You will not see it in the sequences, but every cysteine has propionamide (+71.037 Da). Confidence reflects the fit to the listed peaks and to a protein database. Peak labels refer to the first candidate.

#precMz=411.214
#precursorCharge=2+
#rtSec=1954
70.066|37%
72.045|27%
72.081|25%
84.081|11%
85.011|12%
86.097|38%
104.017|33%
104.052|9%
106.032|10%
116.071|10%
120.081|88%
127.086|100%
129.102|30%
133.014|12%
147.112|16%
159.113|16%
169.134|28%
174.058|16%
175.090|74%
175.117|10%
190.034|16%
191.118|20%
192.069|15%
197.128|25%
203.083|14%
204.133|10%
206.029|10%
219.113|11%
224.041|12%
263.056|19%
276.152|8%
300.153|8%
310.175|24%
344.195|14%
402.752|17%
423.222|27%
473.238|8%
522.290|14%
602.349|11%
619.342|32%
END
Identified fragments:
70.066 → imm. P
72.081 → imm. V
84.081 → imm. K-NH3
104.052 → imm. M
120.081 → imm. F
129.102 → y1-H2O
147.112 → y1
169.134 → int. PV-CO
175.090 → a2
197.128 → int. PV
203.083 → b2
276.152 → y2
310.175 → y5++
344.195 → int. PVF
423.222 → y3
473.238 → int. PVFE
522.290 → y4
619.342 → y5
Plausible peptides: {"AMPVFEK": "near certain, 98%"}
Mods: none
Calculated mass: 820.4153 Da
Cleavages seen: 5 of 6
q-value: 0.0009
From protein: FAT atypical cadherin 1 (Fat1, A0A1L1SQU7)
Position in protein: 2203-2209
Taxon: Mus musculus
Measured neutral mass: 820.413 Da
Order not shown by the fragments: A1-M2

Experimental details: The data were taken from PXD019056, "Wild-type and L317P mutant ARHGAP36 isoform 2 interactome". The specimen is from Mus musculus. The sample: strain: NIH-3T3; material: fibroblast cells; treatment: retroviral transduction of ARHGAP36-LAP; time: 24 hours after transduction; medium: DMEM with 10% calf serum; extract: LAP tandem affinity purification (anti-GFP and S-protein beads), on-bead digest. Enzyme: trypsin.